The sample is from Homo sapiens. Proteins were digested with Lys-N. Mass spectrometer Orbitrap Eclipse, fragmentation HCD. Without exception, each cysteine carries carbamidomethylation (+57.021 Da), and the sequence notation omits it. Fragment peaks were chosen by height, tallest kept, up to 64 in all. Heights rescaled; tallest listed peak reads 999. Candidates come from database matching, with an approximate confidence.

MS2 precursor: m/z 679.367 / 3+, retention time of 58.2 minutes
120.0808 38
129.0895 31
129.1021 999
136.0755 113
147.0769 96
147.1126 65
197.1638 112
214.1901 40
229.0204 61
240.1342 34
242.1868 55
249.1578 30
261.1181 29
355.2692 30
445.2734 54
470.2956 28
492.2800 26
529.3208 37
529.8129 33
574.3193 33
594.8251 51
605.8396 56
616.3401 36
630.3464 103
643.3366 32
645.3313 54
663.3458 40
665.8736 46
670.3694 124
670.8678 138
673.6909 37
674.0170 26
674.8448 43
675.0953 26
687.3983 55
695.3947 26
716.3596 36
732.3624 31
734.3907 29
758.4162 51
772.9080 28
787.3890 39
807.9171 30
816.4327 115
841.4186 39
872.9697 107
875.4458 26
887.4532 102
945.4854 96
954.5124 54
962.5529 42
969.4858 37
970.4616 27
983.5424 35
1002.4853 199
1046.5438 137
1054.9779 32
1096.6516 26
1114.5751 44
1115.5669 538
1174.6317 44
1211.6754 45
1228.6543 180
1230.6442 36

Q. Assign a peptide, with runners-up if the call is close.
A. KYLSLEQKTEELEGQIK - 0.99

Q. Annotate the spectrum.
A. 129.1021 is y1-H2O | 136.0755 is Imm-Y | 147.1126 is y1 | 445.2734 is y4 | 492.2800 is b4 | 574.3193 is y5 | 643.3366 is y11-NH3 2+ | 670.3694 is y6-NH3 | 673.6909 is prec-NH3 3+ | 687.3983 is y6 | 716.3596 is y12 2+ | 772.9080 is y13 2+ | 807.9171 is y14-NH3 2+ | 816.4327 is y7 | 872.9697 is y15 2+ | 945.4854 is y8 | 954.5124 is y16 2+ | 1046.5438 is y9 | 1174.6317 is y10
Another precursor seems to contribute: KIIDEIRDLNQ (2+, m/z 678.88): 147.0769 is y1 | 242.1868 is b2 | 261.1181 is y2 | 355.2692 is b3 | 470.2956 is b4 | 645.3313 is y5 | 758.4162 is y6 | 887.4532 is y7 | 983.5424 is b8 | 1002.4853 is y8 | 1115.5669 is y9 | 1228.6543 is y10